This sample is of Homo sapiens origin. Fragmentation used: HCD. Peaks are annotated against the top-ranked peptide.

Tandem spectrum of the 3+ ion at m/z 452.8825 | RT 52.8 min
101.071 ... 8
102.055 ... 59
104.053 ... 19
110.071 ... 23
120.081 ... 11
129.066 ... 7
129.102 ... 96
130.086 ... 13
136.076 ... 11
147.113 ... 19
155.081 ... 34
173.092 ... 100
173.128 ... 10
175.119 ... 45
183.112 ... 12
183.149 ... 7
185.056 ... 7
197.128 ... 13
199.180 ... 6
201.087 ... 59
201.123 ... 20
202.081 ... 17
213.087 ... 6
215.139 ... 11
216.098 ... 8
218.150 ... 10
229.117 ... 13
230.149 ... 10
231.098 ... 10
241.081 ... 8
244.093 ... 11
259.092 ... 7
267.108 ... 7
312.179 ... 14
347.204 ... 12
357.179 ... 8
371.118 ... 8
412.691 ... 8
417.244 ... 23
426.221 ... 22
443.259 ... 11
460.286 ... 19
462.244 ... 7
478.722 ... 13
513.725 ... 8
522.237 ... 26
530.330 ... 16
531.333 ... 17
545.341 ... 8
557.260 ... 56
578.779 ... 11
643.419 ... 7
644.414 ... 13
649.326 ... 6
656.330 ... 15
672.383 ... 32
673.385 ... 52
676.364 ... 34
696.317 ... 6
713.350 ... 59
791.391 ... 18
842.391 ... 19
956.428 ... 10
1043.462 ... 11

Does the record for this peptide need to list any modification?
Modifications to report: none.

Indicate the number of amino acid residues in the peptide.
Its length is 12 residues.

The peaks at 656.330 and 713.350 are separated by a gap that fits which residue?
The spacing of 57.020 matches glycine (G), whose residue mass is 57.021.

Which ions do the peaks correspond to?
y1 +R (175.119); y2 +H (312.179); y3 +N (426.221); y4 +M (557.260); y5 +V (656.330); y6 +G (713.350); y6++ (357.179); y7 +E (842.391); y8 +N (956.428); y8++ (478.722); y9 +S (1043.462); y9++ (522.237); y10++ +L (578.779); b2 +AE (201.087); y7-H2O++ (412.691); y9-NH3++ (513.725); a2 (173.092); internal LS-CO (173.128); internal LS-H2O (183.112); internal LS (201.123); internal SN (202.081); internal NE-CO (216.098); internal NE (244.093); imm. E (102.055); imm. M (104.053); imm. H (110.071)

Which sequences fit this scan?
AELSNEGVMNHR (99%)